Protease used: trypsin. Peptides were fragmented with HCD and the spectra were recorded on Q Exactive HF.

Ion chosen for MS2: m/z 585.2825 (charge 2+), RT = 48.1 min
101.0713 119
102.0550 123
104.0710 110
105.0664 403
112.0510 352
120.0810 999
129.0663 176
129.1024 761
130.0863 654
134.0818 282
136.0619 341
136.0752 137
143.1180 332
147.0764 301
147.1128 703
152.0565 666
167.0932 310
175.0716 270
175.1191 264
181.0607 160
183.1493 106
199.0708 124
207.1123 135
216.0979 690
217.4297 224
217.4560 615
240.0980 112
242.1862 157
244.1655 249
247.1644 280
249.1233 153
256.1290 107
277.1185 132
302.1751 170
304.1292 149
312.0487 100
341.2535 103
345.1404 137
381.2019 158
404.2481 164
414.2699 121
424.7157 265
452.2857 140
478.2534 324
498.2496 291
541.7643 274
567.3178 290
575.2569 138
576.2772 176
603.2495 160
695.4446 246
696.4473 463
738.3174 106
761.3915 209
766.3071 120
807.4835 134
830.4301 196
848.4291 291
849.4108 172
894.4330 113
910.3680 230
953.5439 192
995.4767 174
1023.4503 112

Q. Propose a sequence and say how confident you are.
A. SSFSH(+57.02)YSGLK (fairly high, 90%)

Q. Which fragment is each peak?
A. {"immonium F": 120.0810, "y1-H2O": 129.1024, "y1-NH3": 130.0863, "immonium Y": 136.0752, "a2": 147.0764, "y1": 147.1128, "b2": 175.0716, "y2-H2O": 242.1862, "b3-H2O": 304.1292, "y6^2": 381.2019, "y4": 404.2481, "y7^2": 424.7157, "y8^2": 498.2496, "y9^2": 541.7643, "y5": 567.3178, "a5": 575.2569, "prec-H2O^2": 576.2772, "b5": 603.2495, "a6": 738.3174, "y6": 761.3915, "b6": 766.3071, "y7": 848.4291, "b8": 910.3680, "y8": 995.4767, "b9": 1023.4503}

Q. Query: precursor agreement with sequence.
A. Error in ppm: -0.7 (calculated m/z 585.2829).